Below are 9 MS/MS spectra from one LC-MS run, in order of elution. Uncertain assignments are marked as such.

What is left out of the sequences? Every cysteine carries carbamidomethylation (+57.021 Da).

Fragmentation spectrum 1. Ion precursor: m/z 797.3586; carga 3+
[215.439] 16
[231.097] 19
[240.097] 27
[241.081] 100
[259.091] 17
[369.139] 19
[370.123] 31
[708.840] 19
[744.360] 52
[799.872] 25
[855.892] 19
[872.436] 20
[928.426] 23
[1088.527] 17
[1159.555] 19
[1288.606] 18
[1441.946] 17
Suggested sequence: EEEEQQQAQEANAEQQQDKK at M+2
Certainty: fairly high
Calculated mass: 2387.0473 Da; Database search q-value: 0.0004
What each peak is: a2 (231.10), b2-H2O (241.08), b2 (259.09), b3-H2O (370.12), y12²⁺ (708.84), y13²⁺ (744.36), y14-NH3²⁺ (799.87), y9 (1088.53), y10 (1159.56), y11 (1288.61)

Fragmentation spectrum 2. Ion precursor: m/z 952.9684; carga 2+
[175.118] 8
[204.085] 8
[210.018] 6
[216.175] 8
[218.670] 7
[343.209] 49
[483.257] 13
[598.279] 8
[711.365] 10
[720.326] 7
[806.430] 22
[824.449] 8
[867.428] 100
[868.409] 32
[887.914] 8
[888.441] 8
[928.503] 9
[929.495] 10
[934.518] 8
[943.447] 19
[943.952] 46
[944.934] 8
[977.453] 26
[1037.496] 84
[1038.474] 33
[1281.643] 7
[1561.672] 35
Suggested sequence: NQPREPISDGPPASDAPR at M+1
Certainty: low
What each peak is: y1 (175.12), y3 (343.21), y9 (867.43), parent-H2O²⁺ (943.45), parent-NH3²⁺ (943.95), b9 (1037.50)

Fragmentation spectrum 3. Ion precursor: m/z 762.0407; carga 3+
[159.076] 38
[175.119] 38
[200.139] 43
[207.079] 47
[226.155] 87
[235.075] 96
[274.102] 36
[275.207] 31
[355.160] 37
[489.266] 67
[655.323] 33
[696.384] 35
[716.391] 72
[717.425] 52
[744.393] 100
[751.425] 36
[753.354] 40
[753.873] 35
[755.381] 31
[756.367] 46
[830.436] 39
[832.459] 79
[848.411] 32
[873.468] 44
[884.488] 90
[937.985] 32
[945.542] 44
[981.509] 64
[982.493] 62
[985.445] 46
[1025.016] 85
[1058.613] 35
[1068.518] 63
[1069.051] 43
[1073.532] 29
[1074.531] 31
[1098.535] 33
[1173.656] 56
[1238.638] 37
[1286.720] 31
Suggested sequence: M[Oxidation]SSSEEDSKIDLLDNAASVKK at M+1
Certainty: high
Calculated mass: 2282.0948 Da; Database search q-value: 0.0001
What each peak is: internal-AS (159.08), a2 (207.08), b2 (235.08), y2 (275.21), y7 (717.43), y14²⁺ (751.43), y8 (832.46), y16²⁺ (873.47), y17²⁺ (937.99), y9 (945.54), y18²⁺ (981.51), y19²⁺ (1025.02), y10 (1058.61), y20²⁺ (1068.52), y11 (1173.66), y12 (1286.72)

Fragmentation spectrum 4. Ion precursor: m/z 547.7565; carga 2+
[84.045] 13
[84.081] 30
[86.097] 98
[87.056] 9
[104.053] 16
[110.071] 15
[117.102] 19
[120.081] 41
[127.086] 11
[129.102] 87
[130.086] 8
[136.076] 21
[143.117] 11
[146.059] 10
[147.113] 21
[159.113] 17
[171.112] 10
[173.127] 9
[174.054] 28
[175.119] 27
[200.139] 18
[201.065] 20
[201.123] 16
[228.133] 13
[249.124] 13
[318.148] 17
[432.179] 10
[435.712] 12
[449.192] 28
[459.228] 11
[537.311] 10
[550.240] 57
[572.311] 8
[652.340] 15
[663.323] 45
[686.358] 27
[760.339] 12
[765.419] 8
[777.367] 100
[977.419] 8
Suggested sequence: VW[Dioxidation]NLTNCR
Certainty: fairly high
Calculated mass: 1093.4975 Da; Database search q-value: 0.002
What each peak is: imm. L/I (86.10), imm. N (87.06), y1 (175.12), internal-NL-CO (200.14), internal-NL (228.13), b2 (318.15), y3 (449.19), y4 (550.24), y5 (663.32), y6-NH3 (760.34), y6 (777.37), y7-H2O (977.42)

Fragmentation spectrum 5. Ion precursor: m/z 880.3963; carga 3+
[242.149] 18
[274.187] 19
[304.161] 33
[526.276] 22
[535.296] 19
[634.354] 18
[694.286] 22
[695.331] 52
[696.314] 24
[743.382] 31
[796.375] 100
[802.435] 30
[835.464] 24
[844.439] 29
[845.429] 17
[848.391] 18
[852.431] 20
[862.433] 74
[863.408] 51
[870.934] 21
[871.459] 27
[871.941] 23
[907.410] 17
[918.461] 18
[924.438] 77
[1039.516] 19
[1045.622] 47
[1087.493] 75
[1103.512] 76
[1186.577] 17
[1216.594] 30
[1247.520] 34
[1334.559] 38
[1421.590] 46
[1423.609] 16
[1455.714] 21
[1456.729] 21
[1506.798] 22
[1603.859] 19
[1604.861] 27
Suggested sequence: KCINNLTSGDISSCYQTCNFVR at M+2
Certainty: high
Calculated mass: 2636.1781 Da; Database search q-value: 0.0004
What each peak is: y2 (274.19), y4 (535.30), y5 (695.33), b6 (743.38), y6 (796.38), b7 (844.44), b15-H2O²⁺ (848.39), y7-NH3 (907.41), y7 (924.44), y8 (1087.49), b10 (1103.51), b11 (1216.59), y9 (1247.52), y10 (1334.56), y11 (1421.59)

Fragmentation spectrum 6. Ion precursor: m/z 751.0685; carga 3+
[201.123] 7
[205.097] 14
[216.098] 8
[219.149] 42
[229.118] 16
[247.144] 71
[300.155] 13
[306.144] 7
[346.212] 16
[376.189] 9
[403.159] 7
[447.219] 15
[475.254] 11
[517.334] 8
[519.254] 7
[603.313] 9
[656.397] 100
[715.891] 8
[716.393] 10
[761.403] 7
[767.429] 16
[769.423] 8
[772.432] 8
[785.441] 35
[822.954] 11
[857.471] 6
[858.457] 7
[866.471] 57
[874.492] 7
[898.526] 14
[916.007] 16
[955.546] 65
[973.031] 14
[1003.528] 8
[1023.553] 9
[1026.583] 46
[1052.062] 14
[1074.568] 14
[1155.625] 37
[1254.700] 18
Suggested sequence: FGTNVSTILDKAELEDKIEK at M+1
Certainty: high
Calculated mass: 2249.1791 Da; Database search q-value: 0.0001
What each peak is: b2 (205.10), b3 (306.14), b4-NH3 (403.16), y4 (517.33), b5 (519.25), y12²⁺ (715.89), y12²⁺+i (716.39), y6 (761.40), y13²⁺ (772.43), y14²⁺ (822.95), y15²⁺ (866.47), y7 (874.49), y16²⁺ (916.01), y17²⁺ (973.03), y8 (1003.53), y18²⁺ (1023.55), y19²⁺ (1052.06), y9 (1074.57)

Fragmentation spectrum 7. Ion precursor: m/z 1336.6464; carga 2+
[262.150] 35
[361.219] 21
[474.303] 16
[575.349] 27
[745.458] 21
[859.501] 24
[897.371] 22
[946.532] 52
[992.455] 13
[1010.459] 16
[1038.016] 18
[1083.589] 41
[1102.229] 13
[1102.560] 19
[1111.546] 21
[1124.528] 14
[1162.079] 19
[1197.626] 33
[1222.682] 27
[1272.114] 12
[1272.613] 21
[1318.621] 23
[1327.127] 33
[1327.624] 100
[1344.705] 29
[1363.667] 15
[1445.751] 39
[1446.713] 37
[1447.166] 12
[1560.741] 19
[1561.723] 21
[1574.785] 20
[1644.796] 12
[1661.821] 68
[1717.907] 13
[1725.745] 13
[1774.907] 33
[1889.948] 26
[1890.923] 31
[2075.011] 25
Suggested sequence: GAGYTFGQDISETFNHSNGLTLVSR at M+1
Certainty: high
Calculated mass: 2670.2674 Da; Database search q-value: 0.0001
What each peak is: y2 (262.15), y3 (361.22), y4 (474.30), y5 (575.35), y7 (745.46), y8 (859.50), b9 (897.37), y9 (946.53), b10-H2O (992.46), b10 (1010.46), y19²⁺ (1038.02), y10 (1083.59), y20²⁺ (1111.55), y21²⁺ (1162.08), y11 (1197.63), y23²⁺ (1272.11), y23²⁺+i (1272.61), parent-H2O²⁺ (1327.13), parent-NH3²⁺ (1327.62), y12 (1344.71), y13 (1445.75), y14 (1574.79), y15-NH3 (1644.80), y15 (1661.82), b16 (1725.75), y16 (1774.91), y17 (1889.95), y19 (2075.01)

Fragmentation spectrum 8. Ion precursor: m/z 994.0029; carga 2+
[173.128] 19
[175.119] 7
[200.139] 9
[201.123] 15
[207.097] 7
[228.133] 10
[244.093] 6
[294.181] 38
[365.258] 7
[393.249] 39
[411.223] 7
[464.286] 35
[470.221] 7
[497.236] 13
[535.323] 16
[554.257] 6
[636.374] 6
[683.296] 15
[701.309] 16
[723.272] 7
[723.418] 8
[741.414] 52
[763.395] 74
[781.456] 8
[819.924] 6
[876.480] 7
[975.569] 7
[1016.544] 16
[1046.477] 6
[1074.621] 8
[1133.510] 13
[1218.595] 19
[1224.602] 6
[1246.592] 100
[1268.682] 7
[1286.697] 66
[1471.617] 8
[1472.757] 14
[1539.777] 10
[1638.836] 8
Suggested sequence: TVADGAGEPDVVIPPVVAATS with a sodium ion in place of a proton (+21.982 Da) (unlocalised)
Certainty: low
What each peak is: a2 (173.13), b2 (201.12), y2 (207.10), internal-ADG (244.09), internal-PPV (294.18), internal-PPVV (393.25), internal-PPVVA (464.29), b6-H2O (497.24), internal-PPVVAA (535.32), b7-H2O (554.26), b8-H2O (683.30), b8 (701.31), y8 (741.41), b12 (1133.51), a13 (1218.60), b13 (1246.59), y13-H2O (1268.68), y13 (1286.70), y15 (1472.76), b16 (1539.78), b17 (1638.84)

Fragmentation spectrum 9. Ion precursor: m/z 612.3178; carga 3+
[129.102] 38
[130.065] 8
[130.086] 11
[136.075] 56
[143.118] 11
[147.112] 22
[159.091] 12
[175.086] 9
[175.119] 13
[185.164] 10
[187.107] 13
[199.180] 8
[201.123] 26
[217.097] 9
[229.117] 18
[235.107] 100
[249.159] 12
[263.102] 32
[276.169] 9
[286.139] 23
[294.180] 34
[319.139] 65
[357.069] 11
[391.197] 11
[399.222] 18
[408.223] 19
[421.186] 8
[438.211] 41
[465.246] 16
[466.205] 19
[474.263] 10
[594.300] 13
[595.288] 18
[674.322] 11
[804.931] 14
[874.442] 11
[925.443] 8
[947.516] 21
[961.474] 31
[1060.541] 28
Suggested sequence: DFLDLGIVSSIEFNHK at M+1
Certainty: fairly high
Calculated mass: 1832.9309 Da; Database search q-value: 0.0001
What each peak is: y1-H2O (129.10), y1-NH3 (130.09), y1 (147.11), a2 (235.11), b2 (263.10), internal-DLG (286.14), internal-LDLG (399.22), y5 (674.32), y7 (874.44), y8 (961.47), y9 (1060.54)

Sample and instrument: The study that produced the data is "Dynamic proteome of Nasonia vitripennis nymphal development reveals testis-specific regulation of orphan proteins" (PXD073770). The sample analysed here came from Nasonia vitripennis. The peptides come from proteins digested with trypsin. Mass spectrometer used: Q Exactive HF.